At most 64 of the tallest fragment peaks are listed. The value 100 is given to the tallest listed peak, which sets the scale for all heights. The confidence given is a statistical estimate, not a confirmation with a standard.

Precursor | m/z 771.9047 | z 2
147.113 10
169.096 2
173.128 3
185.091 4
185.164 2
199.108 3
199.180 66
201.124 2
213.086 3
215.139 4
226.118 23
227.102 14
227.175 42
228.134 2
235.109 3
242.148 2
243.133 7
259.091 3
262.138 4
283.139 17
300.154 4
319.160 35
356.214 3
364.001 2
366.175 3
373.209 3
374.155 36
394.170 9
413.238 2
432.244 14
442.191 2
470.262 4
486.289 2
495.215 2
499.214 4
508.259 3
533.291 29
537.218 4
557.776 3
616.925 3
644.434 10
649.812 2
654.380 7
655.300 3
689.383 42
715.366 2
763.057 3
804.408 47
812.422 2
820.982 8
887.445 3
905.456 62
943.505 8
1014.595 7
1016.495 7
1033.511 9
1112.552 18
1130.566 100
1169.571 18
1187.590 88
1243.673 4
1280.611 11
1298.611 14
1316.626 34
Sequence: LLEGPQTDGVTIGDK 0.99
Formula: C66H111N17O25 | Calculated monoisotopic mass: 1541.7937 Da | Mass error: +0.7 ppm | Cleavages seen: 13 of 14 | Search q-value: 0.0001 | Protein: Serine/threonine-protein kinase/endoribonuclease IRE1 (ERN1, O75460) | Location: 315-329 | Taxon: Homo sapiens | Specificity: one end was not made by the enzyme
What each peak is:
ion	m/z
y1	147.113
y2	262.138
y3	319.160
y4	432.244
y5	533.291
y7	689.383
y8	804.408
y9	905.456
y10	1033.511
y11	1130.566
y12	1187.590
y13	1316.626
y14++	715.366
b2	227.175
b3	356.214
b4	413.238
y9-H2O	887.445
y10-NH3	1016.495
y10-H2O++	508.259
y11-H2O	1112.552
y12-H2O	1169.571
y13-H2O	1298.611
y13-H2O++	649.812
a2	199.180
VT-CO internal	173.128
VT internal	201.124
TI internal	215.139
PQ internal	226.118
LE internal	243.133
GPQ internal	283.139
LEG internal	300.154
PQTD internal	442.191
PQTDG internal	499.214

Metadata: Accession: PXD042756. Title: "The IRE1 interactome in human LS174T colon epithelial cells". Sample origin: Homo sapiens. Sample conditions: strain: LS174T; material: colon epithelial cell line. Digestion: trypsin. The mass spectrometer was Q Exactive. Fragment m/z values are singly charged equivalents where a charge could be assigned, and as recorded otherwise.